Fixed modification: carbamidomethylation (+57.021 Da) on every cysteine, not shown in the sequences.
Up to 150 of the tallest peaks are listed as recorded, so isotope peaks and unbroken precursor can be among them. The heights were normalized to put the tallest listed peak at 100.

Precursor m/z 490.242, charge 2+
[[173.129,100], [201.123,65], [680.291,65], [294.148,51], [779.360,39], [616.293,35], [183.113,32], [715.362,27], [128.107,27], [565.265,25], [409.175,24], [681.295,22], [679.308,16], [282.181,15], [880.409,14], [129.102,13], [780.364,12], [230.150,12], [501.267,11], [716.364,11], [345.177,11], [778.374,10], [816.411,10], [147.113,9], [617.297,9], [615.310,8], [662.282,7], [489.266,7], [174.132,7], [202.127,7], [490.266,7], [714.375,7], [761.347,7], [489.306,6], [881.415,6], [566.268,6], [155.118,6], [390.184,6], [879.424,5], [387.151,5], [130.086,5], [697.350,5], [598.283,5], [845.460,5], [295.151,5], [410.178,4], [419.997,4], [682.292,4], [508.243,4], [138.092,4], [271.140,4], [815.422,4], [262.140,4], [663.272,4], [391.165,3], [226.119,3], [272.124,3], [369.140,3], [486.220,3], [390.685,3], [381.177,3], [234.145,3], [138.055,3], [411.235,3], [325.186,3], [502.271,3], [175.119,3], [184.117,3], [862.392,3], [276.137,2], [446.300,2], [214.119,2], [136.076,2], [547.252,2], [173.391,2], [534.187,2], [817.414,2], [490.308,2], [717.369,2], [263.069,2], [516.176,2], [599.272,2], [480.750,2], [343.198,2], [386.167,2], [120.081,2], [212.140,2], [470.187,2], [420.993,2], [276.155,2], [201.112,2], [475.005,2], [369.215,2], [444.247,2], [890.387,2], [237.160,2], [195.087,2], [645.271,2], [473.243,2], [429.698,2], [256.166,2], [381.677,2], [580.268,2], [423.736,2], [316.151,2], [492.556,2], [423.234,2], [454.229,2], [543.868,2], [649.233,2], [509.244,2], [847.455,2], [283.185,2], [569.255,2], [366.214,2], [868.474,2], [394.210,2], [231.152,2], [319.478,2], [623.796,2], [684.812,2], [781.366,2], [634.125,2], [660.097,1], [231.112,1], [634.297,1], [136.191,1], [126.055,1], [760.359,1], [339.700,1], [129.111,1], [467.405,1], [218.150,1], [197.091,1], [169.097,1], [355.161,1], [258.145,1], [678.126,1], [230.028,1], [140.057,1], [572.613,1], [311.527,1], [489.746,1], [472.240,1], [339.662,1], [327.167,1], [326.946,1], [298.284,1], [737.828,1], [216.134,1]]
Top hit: VTVN[+0.9840]GVDM[+15.9949]K
Confidence: confident, 99%
Also possible: n/a
Modified residues: deamidation on N4 and oxidation on M8
Intensity explained: 73%
Cleavages seen: 8 of 8
Observed mass: 978.469 Da
Interpreted peaks: y1-H2O+ = 129.102 | y1-NH3+ = 130.086 | y1+ = 147.113 | a2+ = 173.129 | a2+ 13C = 174.132 | b2-H2O+ = 183.113 | b2-H2O+ 13C = 184.117 | b2+ = 201.123 | b2+ 13C = 202.127 | y2-CH4SO+ = 230.150 | y2-CH4SO+ 13C = 231.152 | int DM[+15.9949] = 263.069 | int VN[+0.9840]G = 272.124 | y2-H2O+ = 276.137 | b3-H2O+ = 282.181 | b3-H2O+ 13C = 283.185 | y2+ = 294.148 | y2+ 13C = 295.151 | int TVN[+0.9840] = 316.151 | y3-CH4SO+ = 345.177 | y7-H2O++ = 381.177 | y7-H2O++ 13C = 381.677 | int N[+0.9840]GVD = 387.151 | y7++ = 390.184 | y7++ 13C = 390.685 | y3-H2O+ = 391.165 | y3+ = 409.175 | y3+ 13C = 410.178 | a5+ = 444.247 | b5-H2O+ = 454.229 | b5+ = 472.240 | y5-CH4SO+ = 501.267 | y5-CH4SO+ 13C = 502.271 | y4+ = 508.243 | y4+ 13C = 509.244 | y5-H2O+ = 547.252 | y5+ = 565.265 | y5+ 13C = 566.268 | y6-CH4SO+ = 616.293 | y6-CH4SO+ 13C = 617.297 | y6-H2O+ = 662.282 | y6-NH3+ = 663.272 | y6+ = 680.291 | y6+ 13C = 681.295 | y6+ 13C2 = 682.292 | y7-CH4SO+ = 715.362 | y7-CH4SO+ 13C = 716.364 | y7-CH4SO+ 13C2 = 717.369 | y7-H2O+ = 761.347 | y7+ = 779.360 | y7+ 13C = 780.364 | y7+ 13C2 = 781.366 | y8-CH4SO+ = 816.411 | y8-CH4SO+ 13C = 817.414 | y8-H2O+ = 862.392 | y8+ = 880.409 | y8+ 13C = 881.415

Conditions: Sample conditions: organism: human gut microbiota; material: fecal microbes (stool). The peptides result from digestion with trypsin. Instrument = Orbitrap Fusion; fragmentation = HCD.